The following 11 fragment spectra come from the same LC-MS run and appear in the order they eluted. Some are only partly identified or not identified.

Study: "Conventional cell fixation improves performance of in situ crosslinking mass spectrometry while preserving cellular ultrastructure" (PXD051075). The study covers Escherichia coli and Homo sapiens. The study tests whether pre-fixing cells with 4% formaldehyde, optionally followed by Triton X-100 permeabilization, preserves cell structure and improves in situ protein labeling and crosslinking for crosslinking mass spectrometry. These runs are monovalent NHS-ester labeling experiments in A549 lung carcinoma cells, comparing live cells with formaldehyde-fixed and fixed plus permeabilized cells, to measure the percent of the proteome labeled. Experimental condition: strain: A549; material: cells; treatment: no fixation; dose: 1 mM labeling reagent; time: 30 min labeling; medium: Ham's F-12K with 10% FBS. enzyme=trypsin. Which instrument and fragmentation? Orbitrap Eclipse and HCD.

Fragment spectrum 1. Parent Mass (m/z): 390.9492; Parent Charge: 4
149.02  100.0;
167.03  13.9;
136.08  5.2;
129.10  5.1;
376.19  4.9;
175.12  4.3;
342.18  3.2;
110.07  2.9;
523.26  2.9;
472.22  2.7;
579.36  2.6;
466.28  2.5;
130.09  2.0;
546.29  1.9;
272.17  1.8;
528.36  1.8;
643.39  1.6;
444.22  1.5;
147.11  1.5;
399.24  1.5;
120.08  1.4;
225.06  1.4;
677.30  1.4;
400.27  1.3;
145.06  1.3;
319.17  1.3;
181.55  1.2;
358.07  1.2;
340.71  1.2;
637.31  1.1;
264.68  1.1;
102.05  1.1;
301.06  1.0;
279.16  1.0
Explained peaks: 136.08: Y immonium | 175.12: y1 | 472.22: b4 | 272.17: y2 | 528.36: y4 | 643.39: y5 | 444.22: a4 | 399.24: y7²⁺ | 400.27: y3 | 264.68: y4²⁺ | 102.05: E immonium
Putative peptide: GREEYEGPN(deam)KKPR
How sure: 0.90
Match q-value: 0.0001; Source protein: Splicing factor, proline- and glutamine-rich (SFPQ, P23246); Protein positions: 694-706; Organism: Homo sapiens; Stretches of unproven order: G1-E4, Y5-E6, G7-P8

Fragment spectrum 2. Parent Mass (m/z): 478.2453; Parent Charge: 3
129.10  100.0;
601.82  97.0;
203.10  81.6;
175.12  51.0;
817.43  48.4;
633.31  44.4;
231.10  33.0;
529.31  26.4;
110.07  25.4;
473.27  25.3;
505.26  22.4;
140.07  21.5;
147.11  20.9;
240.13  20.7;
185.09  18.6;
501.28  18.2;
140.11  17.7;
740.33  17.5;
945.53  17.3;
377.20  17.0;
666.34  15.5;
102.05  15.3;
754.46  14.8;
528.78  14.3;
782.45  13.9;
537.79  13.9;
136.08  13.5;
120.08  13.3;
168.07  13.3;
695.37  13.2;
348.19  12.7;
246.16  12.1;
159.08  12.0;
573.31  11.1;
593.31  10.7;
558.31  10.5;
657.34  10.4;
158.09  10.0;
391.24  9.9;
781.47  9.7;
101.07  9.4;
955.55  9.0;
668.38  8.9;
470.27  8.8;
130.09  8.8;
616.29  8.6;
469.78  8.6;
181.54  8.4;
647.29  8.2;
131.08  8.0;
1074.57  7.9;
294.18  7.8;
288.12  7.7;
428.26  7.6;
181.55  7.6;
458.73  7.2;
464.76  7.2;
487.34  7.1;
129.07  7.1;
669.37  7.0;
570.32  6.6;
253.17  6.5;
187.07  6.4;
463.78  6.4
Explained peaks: 601.82: y10²⁺ | 203.10: a2 | 175.12: y1 | 817.43: y6 | 633.31: y5 | 231.10: b2 | 473.27: y7²⁺ | 505.26: y4 | 945.53: y7 | 377.20: y3 | 666.34: y11²⁺ | 102.05: E immonium | 528.78: y8-H2O²⁺ | 537.79: y8²⁺ | 246.16: y2 | 159.08: internal EG-CO | 573.31: y9²⁺ | 593.31: y10-NH3²⁺ | 657.34: y11-H2O²⁺ | 158.09: y1-NH3 | 101.07: Q immonium | 616.29: b6 | 1074.57: y8 | 288.12: b3 | 464.76: y7-NH3²⁺ | 129.07: internal GA | 570.32: internal EKK(prop)Q | 187.07: internal EG
Putative peptide: TEGAEKK(prop)QQMAR
How sure: 0.70
Could also be: TEGAEK(prop)KQQMAR (0.20)
Too few site-determining ions to place the modification firmly.
Source protein: 14-3-3 protein zeta/delta (YWHAZ, P63104); Protein positions: 69-80; Organism: Homo sapiens

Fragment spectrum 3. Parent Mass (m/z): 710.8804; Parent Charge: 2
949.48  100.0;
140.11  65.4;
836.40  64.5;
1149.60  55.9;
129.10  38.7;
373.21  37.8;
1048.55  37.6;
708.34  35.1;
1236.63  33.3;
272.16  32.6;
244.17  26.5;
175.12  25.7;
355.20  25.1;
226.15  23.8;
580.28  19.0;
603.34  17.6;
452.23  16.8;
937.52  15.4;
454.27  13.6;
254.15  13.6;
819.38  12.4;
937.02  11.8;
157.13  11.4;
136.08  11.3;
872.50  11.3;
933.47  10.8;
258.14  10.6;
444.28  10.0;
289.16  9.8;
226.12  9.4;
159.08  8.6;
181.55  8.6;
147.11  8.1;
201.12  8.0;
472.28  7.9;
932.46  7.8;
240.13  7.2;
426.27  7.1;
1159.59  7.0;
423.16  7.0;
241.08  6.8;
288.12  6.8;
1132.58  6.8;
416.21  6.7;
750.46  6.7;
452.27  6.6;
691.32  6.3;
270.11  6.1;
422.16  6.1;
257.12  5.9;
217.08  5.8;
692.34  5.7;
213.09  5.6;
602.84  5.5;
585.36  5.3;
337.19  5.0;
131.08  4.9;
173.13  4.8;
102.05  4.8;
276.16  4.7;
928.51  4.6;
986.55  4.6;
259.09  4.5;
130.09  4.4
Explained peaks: 949.48: y7 | 836.40: y6 | 1149.60: y9 | 373.21: b3 | 1048.55: y8 | 708.34: y5 | 1236.63: y10 | 272.16: b2 | 244.17: a2 | 175.12: y1 | 355.20: b3-H2O | 580.28: y4 | 452.23: y3 | 454.27: b4-H2O | 254.15: b2-H2O | 819.38: y6-NH3 | 157.13: a1 | 136.08: Y immonium | 444.28: a4 | 289.16: y2 | 201.12: internal TV | 472.28: b4 | 932.46: y7-NH3 | 691.32: y5-NH3 | 257.12: internal QQ | 585.36: b5 | 173.13: internal TV-CO
Putative peptide: K(prop)STVLQQQYNR
How sure: 0.85
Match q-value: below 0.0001; Source protein: Talin-1 (TLN1, Q9Y490); Protein positions: 428-438; Organism: Homo sapiens; Stretches of unproven order: none

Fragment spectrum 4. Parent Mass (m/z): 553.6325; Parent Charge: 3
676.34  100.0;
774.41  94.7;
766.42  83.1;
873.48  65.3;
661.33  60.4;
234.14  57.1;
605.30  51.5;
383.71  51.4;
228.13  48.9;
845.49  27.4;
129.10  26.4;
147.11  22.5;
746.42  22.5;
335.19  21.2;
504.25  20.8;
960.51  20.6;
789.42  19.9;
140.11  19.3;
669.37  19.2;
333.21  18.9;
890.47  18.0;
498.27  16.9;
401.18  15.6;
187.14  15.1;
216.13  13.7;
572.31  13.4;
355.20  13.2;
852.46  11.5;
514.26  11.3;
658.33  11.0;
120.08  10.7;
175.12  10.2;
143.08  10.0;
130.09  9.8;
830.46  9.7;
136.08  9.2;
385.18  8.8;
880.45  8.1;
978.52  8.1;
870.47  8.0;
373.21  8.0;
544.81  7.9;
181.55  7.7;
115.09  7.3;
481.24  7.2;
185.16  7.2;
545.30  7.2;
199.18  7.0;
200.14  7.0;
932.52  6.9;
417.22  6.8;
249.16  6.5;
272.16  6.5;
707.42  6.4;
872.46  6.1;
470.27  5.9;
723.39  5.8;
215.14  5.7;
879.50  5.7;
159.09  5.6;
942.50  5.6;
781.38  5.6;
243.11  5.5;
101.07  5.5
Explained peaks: 676.34: y6 | 605.30: y5 | 504.25: y4 | 789.42: y7 | 890.47: y8 | 498.27: b5 | 572.31: y10-H2O²⁺ | 355.20: internal SK(prop)T-H2O | 852.46: b8-H2O | 658.33: y6-H2O | 175.12: y1 | 143.08: b2 | 385.18: b4 | 870.47: b8 | 373.21: internal SK(prop)T | 115.09: a2 | 481.24: b5-NH3 | 417.22: y3 | 872.46: y8-H2O | 470.27: a5 | 101.07: Q immonium
Putative peptide: AAQNISK(prop)TIATSQNR
How sure: 0.90
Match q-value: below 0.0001; Source protein: Prohibitin-2 (PHB2, Q99623); Protein positions: 256-270; Organism: Homo sapiens; Stretches of unproven order: Q3-N4, S6-K7, Q13-N14

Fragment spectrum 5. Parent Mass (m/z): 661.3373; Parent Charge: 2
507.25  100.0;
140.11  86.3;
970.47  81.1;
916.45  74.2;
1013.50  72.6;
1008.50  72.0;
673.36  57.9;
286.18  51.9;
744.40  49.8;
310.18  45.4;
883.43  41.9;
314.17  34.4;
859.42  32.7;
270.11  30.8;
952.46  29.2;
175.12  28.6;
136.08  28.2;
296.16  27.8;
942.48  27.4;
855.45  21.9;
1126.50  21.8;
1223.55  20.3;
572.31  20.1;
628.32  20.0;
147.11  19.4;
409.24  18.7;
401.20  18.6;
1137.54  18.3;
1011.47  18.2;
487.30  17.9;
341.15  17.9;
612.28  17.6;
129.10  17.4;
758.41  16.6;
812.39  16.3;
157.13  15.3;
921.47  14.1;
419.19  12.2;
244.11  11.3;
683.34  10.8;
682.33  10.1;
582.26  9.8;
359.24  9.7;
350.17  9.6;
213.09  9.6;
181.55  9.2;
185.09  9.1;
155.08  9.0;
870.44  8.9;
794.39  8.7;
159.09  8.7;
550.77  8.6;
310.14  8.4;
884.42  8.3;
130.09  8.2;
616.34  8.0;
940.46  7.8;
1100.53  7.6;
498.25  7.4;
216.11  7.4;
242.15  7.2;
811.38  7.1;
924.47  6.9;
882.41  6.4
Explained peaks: 1008.50: y8 | 286.18: a2 | 310.18: y2 | 314.17: b2 | 136.08: Y immonium | 296.16: b2-H2O | 572.31: y4 | 147.11: y1 | 409.24: y3 | 401.20: b3 | 1137.54: y9 | 129.10: y1-H2O | 758.41: y6 | 157.13: a1 | 921.47: y7 | 350.17: internal YSV | 130.09: y1-NH3
Putative peptide: K(prop)ESYSVYVYK
How sure: 0.90
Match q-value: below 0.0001; Stretches of unproven order: S5-V6

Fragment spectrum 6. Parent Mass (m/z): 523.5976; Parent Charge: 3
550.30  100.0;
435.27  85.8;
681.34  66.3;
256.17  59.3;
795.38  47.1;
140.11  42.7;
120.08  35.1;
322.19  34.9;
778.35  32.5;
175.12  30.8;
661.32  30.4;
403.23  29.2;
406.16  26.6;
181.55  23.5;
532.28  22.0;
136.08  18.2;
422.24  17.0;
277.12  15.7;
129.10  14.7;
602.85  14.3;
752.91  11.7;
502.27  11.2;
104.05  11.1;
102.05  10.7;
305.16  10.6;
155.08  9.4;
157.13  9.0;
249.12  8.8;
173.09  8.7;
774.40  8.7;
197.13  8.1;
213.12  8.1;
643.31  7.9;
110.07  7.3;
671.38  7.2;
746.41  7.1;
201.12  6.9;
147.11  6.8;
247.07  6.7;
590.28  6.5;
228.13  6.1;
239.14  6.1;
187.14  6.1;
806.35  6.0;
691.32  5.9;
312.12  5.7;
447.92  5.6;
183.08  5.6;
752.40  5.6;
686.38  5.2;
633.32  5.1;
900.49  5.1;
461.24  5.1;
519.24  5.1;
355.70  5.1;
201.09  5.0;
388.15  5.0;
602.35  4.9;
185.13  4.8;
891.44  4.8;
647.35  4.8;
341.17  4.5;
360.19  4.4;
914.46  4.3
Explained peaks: 550.30: y4 | 435.27: y3 | 681.34: y5 | 256.17: b2 | 795.38: y6 | 120.08: F immonium | 322.19: y2 | 778.35: y6-NH3 | 175.12: y1 | 661.32: b5 | 403.23: b3 | 406.16: internal FEE | 532.28: b4 | 277.12: internal FE | 104.05: M immonium | 102.05: E immonium | 305.16: y2-NH3 | 249.12: internal FE-CO | 774.40: b6 | 643.31: b5-H2O | 247.07: internal MD | 590.28: internal K(prop)FEE | 228.13: internal LN | 239.14: b2-NH3 | 633.32: a5 | 461.24: internal K(prop)FE | 519.24: internal FEEL | 388.15: internal FEE-H2O | 891.44: y7-NH3 | 341.17: y5²⁺
Putative peptide: AK(prop)FEELNMDLFR
How sure: 0.90
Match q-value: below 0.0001; Source protein: Endoplasmic reticulum chaperone BiP (HSPA5, P11021); Protein positions: 325-336; Organism: Homo sapiens; Stretches of unproven order: A1-K2

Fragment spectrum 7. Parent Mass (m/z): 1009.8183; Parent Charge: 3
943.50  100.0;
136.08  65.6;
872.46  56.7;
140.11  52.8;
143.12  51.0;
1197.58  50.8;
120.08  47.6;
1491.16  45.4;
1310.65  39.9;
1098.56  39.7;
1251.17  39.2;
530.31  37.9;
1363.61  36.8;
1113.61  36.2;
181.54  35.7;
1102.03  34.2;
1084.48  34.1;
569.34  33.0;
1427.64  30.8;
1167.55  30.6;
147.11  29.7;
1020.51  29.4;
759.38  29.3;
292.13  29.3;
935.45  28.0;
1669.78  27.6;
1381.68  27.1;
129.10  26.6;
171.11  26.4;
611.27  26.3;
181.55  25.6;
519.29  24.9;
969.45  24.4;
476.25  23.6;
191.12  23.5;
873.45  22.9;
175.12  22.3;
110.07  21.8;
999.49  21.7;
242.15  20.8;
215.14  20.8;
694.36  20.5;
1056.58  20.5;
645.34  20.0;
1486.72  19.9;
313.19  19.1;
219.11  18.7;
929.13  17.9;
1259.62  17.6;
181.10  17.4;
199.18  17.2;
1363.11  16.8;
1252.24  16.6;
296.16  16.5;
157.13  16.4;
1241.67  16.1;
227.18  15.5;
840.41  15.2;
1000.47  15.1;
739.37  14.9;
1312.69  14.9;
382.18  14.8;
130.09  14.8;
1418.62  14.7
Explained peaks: 136.08: Y immonium | 1197.58: y10 | 120.08: F immonium | 1310.65: y11 | 1102.03: y19²⁺ | 1084.48: y9 | 1167.55: y20²⁺ | 147.11: y1 | 1020.51: y18²⁺ | 935.45: y16²⁺ | 1669.78: y14 | 1381.68: y12 | 129.10: y1-H2O | 611.27: y5 | 969.45: y8 | 476.25: internal YQK(prop) | 191.12: a2 | 694.36: b5 | 313.19: internal QAI | 219.11: b2 | 1259.62: y21²⁺ | 840.41: y7 | 739.37: y6 | 382.18: b3 | 130.09: y1-NH3
Putative peptide: AFYQK(prop)MYGISLC(cam)QAILDETKGDYEK
How sure: 0.90
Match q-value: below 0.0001; Source protein: Annexin A1 (ANXA1, P04083); Protein positions: 313-337; Organism: Homo sapiens; Stretches of unproven order: A1-F2, G8-I9, S10-L11, C12-Q13, G21-E24

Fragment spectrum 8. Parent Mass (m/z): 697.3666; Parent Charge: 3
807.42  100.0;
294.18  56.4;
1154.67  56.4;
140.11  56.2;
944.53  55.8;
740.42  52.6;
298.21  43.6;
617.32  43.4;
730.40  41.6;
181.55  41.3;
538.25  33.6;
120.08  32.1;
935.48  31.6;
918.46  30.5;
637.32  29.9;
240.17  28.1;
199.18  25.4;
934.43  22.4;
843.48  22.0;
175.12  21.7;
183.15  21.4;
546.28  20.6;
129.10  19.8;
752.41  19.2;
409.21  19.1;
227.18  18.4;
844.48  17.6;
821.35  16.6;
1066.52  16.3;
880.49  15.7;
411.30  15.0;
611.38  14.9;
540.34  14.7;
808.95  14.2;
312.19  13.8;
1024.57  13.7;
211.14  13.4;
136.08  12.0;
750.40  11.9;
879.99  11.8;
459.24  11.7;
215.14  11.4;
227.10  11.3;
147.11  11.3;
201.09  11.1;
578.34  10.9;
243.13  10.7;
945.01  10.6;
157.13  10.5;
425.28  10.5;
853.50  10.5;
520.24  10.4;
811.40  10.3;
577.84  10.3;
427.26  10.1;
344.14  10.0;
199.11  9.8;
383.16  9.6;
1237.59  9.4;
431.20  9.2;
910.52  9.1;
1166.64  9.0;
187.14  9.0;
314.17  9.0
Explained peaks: 807.42: y7 | 294.18: y2 | 740.42: b6 | 298.21: b2 | 538.25: y4 | 120.08: F immonium | 935.48: y8 | 918.46: y8-NH3 | 637.32: y5 | 129.10: y1-H2O | 409.21: y3 | 1066.52: y9 | 411.30: b3 | 611.38: b5 | 540.34: b4 | 1024.57: b9 | 750.40: y6 | 459.24: y8-H2O²⁺ | 215.14: internal LE-CO | 147.11: y1 | 201.09: internal EA | 243.13: internal LE | 853.50: b7 | 520.24: y4-H2O | 427.26: b7²⁺ | 344.14: internal VED | 1237.59: y11 | 910.52: b8 | 314.17: internal LEA
Putative peptide: LK(prop)LEAELGNMQGLVEDFK
How sure: 0.85
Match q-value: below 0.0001; Source protein: Keratin, type II cytoskeletal 8 (KRT8, P05787); Protein positions: 159-176; Organism: Homo sapiens; Stretches of unproven order: L1-K2

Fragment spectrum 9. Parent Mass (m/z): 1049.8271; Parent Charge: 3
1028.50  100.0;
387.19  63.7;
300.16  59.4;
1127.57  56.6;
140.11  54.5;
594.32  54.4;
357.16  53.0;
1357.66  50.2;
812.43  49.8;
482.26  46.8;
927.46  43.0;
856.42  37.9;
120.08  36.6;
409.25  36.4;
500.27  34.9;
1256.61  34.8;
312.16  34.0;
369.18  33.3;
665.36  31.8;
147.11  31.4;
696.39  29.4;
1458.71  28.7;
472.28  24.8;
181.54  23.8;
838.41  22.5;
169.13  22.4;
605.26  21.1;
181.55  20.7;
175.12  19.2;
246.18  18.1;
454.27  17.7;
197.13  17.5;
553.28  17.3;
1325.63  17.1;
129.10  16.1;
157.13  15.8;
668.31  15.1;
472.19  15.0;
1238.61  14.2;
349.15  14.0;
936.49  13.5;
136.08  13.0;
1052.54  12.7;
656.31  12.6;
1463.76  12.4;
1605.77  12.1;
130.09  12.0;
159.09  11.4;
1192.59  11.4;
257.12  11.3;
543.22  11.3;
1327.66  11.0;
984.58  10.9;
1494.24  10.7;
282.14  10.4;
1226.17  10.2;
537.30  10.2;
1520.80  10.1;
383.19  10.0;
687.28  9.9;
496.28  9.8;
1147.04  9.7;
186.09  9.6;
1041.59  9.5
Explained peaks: 1028.50: y9 | 387.19: b3 | 300.16: b2 | 1127.57: y10 | 594.32: y5 | 357.16: internal PVC(cam) | 1357.66: y12 | 812.43: y7 | 482.26: b4-H2O | 927.46: y8 | 856.42: b7 | 120.08: F immonium | 409.25: y3 | 500.27: b4 | 1256.61: y11 | 312.16: internal PVD | 369.18: b3-H2O | 665.36: y6 | 147.11: y1 | 696.39: b6 | 1458.71: y13 | 472.28: a4 | 838.41: b7-H2O | 169.13: internal PV-CO | 246.18: y2 | 197.13: internal PV | 553.28: internal PVC(cam)PV | 1325.63: b12 | 129.10: y1-H2O | 157.13: a1 | 668.31: internal PVC(cam)PVD | 472.19: internal C(cam)PVD | 1238.61: b11 | 349.15: internal GQY | 136.08: Y immonium | 1052.54: b9 | 1605.77: y14 | 130.09: y1-NH3 | 257.12: internal AGQ | 282.14: b2-H2O | 537.30: y4 | 383.19: internal PVDA | 186.09: internal GQ
Putative peptide: K(prop)DSLPVC(cam)PVDASGC(cam)FTTEVTDFAGQYVK
How sure: 0.50
Could also be: (prop)-KDSLPVC(cam)PVDASGC(cam)FTTEVTDFAGQYVK (0.40)
Too few site-determining ions to place the modification firmly.
Source protein: Isoleucine--tRNA ligase, cytoplasmic (IARS1, P41252); Protein positions: 344-371; Organism: Homo sapiens

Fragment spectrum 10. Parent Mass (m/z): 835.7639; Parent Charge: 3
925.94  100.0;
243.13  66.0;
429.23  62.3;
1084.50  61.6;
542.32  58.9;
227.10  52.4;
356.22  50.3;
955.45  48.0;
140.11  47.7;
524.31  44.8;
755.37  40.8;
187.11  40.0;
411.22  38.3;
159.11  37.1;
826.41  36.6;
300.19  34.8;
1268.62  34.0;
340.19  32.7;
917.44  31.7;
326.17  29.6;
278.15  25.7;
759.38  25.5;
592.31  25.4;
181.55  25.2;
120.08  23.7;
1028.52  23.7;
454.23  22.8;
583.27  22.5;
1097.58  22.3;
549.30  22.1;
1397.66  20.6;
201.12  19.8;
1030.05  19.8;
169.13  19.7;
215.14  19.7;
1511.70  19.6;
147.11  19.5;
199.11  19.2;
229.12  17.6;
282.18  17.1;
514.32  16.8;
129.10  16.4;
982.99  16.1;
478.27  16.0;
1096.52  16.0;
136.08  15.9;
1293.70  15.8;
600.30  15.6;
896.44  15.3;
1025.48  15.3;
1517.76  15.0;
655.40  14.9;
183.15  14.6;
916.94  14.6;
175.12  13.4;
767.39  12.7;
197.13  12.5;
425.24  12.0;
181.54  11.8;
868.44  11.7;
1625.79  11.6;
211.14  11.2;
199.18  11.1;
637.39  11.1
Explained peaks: 925.94: y15²⁺ | 243.13: internal LE | 429.23: b4 | 1084.50: y9 | 542.32: b5 | 227.10: internal PE | 356.22: internal LEL | 955.45: y8 | 524.31: b5-H2O | 755.37: y6 | 187.11: b2 | 411.22: b4-H2O | 159.11: a2 | 826.41: y7 | 300.19: b3 | 1268.62: y10 | 340.19: internal IPE | 917.44: y15-NH3²⁺ | 278.15: y2 | 592.31: y5 | 454.23: internal PELN | 583.27: internal PELNE | 1397.66: y11 | 201.12: internal SL | 215.14: internal LE-CO | 1511.70: y12 | 147.11: y1 | 199.11: internal PE-CO | 282.18: b3-H2O | 514.32: a5 | 129.10: y1-H2O | 478.27: y4 | 136.08: Y immonium | 655.40: b6 | 183.15: internal IP-CO | 916.94: y15-H2O²⁺ | 767.39: internal PELNEK(prop) | 211.14: internal IP | 637.39: b6-H2O
Putative peptide: SVLELIPELNEK(prop)EEAYNSLMK
How sure: 0.90
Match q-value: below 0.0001; Source protein: Leucine-rich PPR motif-containing protein, mitochondrial (LRPPRC, P42704); Protein positions: 1306-1326; Organism: Homo sapiens; Stretches of unproven order: S1-V2, P7-L9, S18-L19

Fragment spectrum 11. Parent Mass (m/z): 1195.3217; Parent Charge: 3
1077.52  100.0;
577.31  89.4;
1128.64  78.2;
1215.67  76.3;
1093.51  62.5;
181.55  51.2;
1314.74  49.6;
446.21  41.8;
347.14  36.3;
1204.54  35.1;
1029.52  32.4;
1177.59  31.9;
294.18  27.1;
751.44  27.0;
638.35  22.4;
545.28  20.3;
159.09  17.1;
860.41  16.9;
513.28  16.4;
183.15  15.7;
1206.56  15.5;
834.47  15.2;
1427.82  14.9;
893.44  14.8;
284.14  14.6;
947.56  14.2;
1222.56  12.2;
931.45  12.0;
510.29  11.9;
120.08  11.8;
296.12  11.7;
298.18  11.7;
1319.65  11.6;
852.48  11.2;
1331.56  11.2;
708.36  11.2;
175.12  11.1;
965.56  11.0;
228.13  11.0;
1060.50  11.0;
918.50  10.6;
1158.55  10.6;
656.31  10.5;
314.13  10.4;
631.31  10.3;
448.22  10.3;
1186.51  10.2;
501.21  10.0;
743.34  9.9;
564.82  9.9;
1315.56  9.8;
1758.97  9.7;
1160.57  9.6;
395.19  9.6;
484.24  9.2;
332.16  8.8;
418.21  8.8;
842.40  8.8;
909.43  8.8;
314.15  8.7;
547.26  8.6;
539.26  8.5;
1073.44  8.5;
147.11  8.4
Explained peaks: 1128.64: y11 | 1215.67: y12 | 1314.74: y13 | 446.21: b4 | 347.14: b3 | 751.44: internal PLDK(prop)QI | 638.35: internal PLDK(prop)Q | 545.28: b5 | 1427.82: y14 | 510.29: internal PLDK(prop) | 120.08: F immonium | 298.18: internal SPL | 175.12: y1 | 918.50: y9 | 564.82: y11²⁺ | 1758.97: y17 | 332.16: internal PSF | 418.21: a4 | 314.15: internal PSF-H2O
Putative peptide: SMQVVPLDK(prop)QITIIDSPSFIVSPLNSSSALALR with an M+1 precursor
How sure: 0.40